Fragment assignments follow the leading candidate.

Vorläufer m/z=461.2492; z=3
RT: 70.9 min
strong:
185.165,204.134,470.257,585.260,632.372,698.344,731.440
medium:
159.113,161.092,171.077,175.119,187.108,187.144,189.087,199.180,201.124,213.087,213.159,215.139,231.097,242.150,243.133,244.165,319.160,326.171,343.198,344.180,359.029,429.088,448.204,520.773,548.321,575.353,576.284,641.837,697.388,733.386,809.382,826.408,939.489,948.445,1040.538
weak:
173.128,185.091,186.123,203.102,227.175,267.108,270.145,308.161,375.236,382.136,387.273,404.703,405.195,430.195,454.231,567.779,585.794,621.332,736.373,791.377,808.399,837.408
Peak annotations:
| m/z | ion |
|---|---|
| 185.165 | a2 |
| 204.134 | y2 |
| 585.260 | y5 |
| 698.344 | y6 |
| 213.159 | b2 |
| 215.139 | internal TL |
| 576.284 | y10-H2O²⁺ |
| 826.408 | y7 |
| 809.382 | y7-NH3 |
| 939.489 | y8 |
| 243.133 | internal LE |
| 448.204 | y4 |
| 326.171 | internal LET-H2O |
| 187.144 | internal TL-CO |
| 520.773 | y9²⁺ |
| 1040.538 | y9 |
| 213.087 | internal ET-H2O |
| 319.160 | y3 |
| 231.097 | internal ET |
| 242.150 | internal LQ |
| 344.180 | internal LET |
| 187.108 | y2-NH3 |
| 343.198 | internal TLQ |
| 641.837 | y11²⁺ |
| 405.195 | y7-NH3²⁺ |
| 808.399 | y7-H2O |
| 267.108 | internal HE |
| 382.136 | internal HED |
| 203.102 | internal ET-CO |
| 430.195 | y4-H2O |
| 404.703 | y7-H2O²⁺ |
| 186.123 | y2-H2O |
Possible peptides:
  VLETLQLHEDGK (prob. 0.99)
Mods: none
Molecular formula: C60H100N16O21
Monoisotopic mass: 1380.7249 Da
Intensity explained: 56%
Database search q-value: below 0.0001
Order not shown by the fragments: G11-K12
Likely also present: STVGSLLSR/2 at m/z 460.26, with y1 175.119, b2 189.087, y3 375.236, y5 575.353, y6 632.372, y7 731.440

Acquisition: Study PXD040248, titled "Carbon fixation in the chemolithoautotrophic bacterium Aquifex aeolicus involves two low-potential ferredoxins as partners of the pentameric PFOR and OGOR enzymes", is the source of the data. Taxon: Aquifex aeolicus. The peptides result from digestion with trypsin. The instrument in this experiment was Q Exactive; ions were fragmented by HCD.